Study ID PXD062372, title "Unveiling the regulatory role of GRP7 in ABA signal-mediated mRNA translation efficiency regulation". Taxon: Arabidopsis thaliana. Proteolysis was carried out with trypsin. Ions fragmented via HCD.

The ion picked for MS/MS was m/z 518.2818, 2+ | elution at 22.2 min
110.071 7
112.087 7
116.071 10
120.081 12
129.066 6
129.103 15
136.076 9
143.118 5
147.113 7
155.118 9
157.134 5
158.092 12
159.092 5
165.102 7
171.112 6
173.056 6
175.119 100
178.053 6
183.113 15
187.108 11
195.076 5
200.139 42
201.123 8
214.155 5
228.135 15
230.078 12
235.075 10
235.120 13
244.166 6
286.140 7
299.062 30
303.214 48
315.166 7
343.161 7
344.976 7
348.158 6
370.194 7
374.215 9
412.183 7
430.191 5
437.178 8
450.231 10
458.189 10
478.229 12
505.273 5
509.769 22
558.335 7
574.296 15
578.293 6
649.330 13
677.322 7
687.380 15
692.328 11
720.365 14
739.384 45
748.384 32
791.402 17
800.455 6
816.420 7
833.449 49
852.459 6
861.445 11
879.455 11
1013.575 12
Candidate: NIVEQAAIR plus a sodium ion in place of a proton (+21.982 Da), site not determined - 0.90
Neutral mass: 1034.549 Da
Identified fragments:
- imm(R-17), 112.087
- y1-17, 158.092
- y1, 175.119
- a2, 200.139
- b2, 228.135
- a4, 450.231
- b4, 478.229
- parent-17(2+), 509.769
- y5, 558.335
- a6, 649.330
- b6, 677.322
- y6-17, 692.328
- y7-17, 791.402
- a8, 833.449
- b8, 861.445